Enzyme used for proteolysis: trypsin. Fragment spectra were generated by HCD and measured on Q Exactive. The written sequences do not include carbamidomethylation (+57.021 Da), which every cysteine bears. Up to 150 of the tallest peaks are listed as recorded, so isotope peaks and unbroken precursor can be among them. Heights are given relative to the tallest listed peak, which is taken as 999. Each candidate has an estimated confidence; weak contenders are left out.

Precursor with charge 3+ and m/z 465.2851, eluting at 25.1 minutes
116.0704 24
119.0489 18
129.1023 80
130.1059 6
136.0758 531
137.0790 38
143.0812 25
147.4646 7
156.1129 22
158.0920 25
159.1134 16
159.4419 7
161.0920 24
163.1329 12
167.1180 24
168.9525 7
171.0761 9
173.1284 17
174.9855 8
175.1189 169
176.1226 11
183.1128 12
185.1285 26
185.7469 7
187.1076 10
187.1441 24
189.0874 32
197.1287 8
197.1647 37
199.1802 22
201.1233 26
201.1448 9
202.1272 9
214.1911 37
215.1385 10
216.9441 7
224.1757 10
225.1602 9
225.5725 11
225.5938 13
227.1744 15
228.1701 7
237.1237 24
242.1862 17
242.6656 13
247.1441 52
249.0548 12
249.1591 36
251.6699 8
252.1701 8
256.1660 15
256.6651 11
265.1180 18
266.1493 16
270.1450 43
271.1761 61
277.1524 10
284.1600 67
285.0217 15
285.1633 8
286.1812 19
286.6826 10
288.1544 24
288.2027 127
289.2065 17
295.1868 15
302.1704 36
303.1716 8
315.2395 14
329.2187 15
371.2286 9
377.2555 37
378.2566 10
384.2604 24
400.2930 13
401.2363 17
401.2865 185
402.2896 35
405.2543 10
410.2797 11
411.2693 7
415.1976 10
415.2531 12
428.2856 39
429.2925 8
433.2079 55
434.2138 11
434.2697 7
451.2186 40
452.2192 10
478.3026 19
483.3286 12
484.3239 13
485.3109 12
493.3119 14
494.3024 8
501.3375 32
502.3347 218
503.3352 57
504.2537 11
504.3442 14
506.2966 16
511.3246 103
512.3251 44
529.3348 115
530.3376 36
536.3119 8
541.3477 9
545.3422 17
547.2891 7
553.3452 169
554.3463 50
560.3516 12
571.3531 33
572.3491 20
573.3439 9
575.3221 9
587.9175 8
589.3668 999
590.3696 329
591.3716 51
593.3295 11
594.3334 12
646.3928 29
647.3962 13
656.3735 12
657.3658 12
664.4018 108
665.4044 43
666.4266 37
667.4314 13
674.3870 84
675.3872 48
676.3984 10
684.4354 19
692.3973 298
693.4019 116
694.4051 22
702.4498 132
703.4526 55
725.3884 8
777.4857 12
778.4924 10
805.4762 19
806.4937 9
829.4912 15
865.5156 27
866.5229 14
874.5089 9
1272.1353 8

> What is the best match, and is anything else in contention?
{"KISVTYISTLIR": "firm"}

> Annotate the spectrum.
immonium Y (136.0758) | immonium Y isotope (137.0790) | y1-NH3 (158.0920) | int SV-CO (159.1134) | int ST-CO (161.0920) | int ST-H2O (171.0761) | int IS-CO (173.1284) | y1 (175.1189) | y1 isotope (176.1226) | int IS-H2O (183.1128) | int SV (187.1076) | int TL-CO (187.1441) | int ST (189.0874) | int TL-H2O (197.1287) | int LI-CO (199.1802) | int IS (201.1233) | y3++ (201.1448) | int IS isotope (202.1272) | a2 (214.1911) | int TL (215.1385) | b2-H2O (224.1757) | b2-NH3 (225.1602) | int LI (227.1744) | int TY-CO (237.1237) | b2 (242.1862) | y4-H2O++ (242.6656) | int YI-CO (249.1591) | y4++ (251.6699) | b5-H2O++ (256.1660) | int TY (265.1180) | int SVT-H2O (270.1450) | y2-NH3 (271.1761) | int YI (277.1524) | int IST-H2O (284.1600) | int IST-H2O isotope (285.1633) | y5-H2O++ (286.1812) | y5-H2O++ isotope (286.6826) | int SVT (288.1544) | y2 (288.2027) | y2 isotope (289.2065) | y5++ (295.1868) | int IST (302.1704) | int IST isotope (303.1716) | b3 (329.2187) | y3-NH3 (384.2604) | a4 (400.2930) | int ISVT (401.2363) | y3 (401.2865) | y3 isotope (402.2896) | b4-H2O (410.2797) | int ISTL (415.2531) | b4 (428.2856) | b4 isotope (429.2925) | int SVTY (451.2186) | int SVTY isotope (452.2192) | y4-H2O (484.3239) | y4-NH3 (485.3109) | a5 (501.3375) | y4 (502.3347) | y4 isotope (503.3352) | b5-H2O (511.3246) | b5-H2O isotope (512.3251) | b5 (529.3348) | b5 isotope (530.3376) | y5-H2O (571.3531) | y5 (589.3668) | y5 isotope (590.3696) | y5 2nd isotope (591.3716) | a6 (664.4018) | a6 isotope (665.4044) | b6-H2O (674.3870) | b6-H2O isotope (675.3872) | y6-H2O (684.4354) | b6 (692.3973) | b6 isotope (693.4019) | b6 2nd isotope (694.4051) | y6 (702.4498) | y6 isotope (703.4526) | a7 (777.4857) | a7 isotope (778.4924) | b7 (805.4762) | y7 (865.5156) | y7 isotope (866.5229) | b8-H2O (874.5089)